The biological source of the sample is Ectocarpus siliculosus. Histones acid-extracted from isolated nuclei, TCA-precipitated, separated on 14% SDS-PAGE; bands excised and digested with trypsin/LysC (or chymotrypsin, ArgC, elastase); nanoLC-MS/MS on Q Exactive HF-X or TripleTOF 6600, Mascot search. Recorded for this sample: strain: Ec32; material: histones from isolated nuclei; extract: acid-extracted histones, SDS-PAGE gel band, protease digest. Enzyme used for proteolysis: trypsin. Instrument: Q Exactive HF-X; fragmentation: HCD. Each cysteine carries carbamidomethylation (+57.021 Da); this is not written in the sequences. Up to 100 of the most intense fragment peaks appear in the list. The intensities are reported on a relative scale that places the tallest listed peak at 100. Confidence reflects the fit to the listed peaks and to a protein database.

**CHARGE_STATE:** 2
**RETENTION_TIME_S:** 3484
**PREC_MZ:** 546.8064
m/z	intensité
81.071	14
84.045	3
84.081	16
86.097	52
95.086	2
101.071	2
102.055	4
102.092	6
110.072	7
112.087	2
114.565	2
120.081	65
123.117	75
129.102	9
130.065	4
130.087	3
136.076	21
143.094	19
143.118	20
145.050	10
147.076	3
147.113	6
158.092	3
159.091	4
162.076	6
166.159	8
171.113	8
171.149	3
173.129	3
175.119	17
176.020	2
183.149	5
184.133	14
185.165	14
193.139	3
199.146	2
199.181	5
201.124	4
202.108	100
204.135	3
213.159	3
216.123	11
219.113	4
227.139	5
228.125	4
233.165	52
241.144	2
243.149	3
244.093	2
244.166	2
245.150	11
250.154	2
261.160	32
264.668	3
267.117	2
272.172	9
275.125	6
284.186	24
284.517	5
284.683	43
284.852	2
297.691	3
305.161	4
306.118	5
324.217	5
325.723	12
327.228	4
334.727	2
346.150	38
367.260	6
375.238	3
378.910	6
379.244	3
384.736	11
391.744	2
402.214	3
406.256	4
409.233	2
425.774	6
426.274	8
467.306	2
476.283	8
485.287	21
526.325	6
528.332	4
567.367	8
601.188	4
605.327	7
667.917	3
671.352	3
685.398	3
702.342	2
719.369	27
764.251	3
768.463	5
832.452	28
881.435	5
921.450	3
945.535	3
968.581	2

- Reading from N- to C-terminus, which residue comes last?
  R = arginine.

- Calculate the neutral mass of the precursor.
  The expression (m/z − 1.00728) × 2 evaluates to 1091.598 Da.

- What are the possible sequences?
  FLINETSLR (very high)

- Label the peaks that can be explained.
  84.05 Imm-E-H2O; 86.10 Imm-L/I; 102.06 Imm-E; 112.09 Imm-R-NH3; 120.08 Imm-F; 158.09 y1-NH3; 175.12 y1; 233.17 a2; 243.15 b2-H2O; 261.16 b2; 375.24 y3; 476.28 y4; 605.33 y5; 702.34 y6-NH3; 719.37 y6; 832.45 y7; 945.54 y8

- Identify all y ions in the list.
  y1, y3, y4, y5, y6, y7 and y8.

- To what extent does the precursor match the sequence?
  The computed m/z is 546.8060; the error is therefore +0.7 ppm.

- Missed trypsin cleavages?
  It has none.

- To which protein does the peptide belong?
  DUF4139 domain-containing protein (Esi_0069_0067, D8LRN5), residues 68 to 76.